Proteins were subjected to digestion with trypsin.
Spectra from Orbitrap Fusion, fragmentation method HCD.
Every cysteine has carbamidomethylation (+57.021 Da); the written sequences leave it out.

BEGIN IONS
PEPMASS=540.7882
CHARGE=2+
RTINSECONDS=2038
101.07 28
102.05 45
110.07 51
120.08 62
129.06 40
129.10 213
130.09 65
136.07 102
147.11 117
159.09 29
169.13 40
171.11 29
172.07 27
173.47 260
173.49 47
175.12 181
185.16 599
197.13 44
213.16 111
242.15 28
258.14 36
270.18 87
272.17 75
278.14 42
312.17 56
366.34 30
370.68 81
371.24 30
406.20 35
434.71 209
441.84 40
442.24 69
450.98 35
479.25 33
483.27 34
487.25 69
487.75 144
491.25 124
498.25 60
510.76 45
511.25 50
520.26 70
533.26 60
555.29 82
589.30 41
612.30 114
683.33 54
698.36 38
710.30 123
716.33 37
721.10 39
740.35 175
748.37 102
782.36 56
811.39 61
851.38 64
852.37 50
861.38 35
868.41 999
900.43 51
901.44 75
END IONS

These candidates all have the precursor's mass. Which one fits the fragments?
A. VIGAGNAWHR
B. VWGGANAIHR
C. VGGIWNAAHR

(A)
The counts of b and y ions that match are 13 for A, 3 for B and 4 for C.

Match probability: 99%
Fragment matches: y1 (175.12), y2 (312.17), y3 (498.25), y5 (683.33), y6 (740.35), y6(2+) (370.68), y7 (811.39), y7(2+) (406.20), y8 (868.41), y8(2+) (434.71), y9(2+) (491.25), b2 (213.16), b3 (270.18), y8-NH3 (851.38), a2 (185.16), int GA-CO (101.07), int GA (129.06), int IG (171.11), int GN (172.07), int IGA (242.15), imm(H) (110.07), imm(W) (159.09)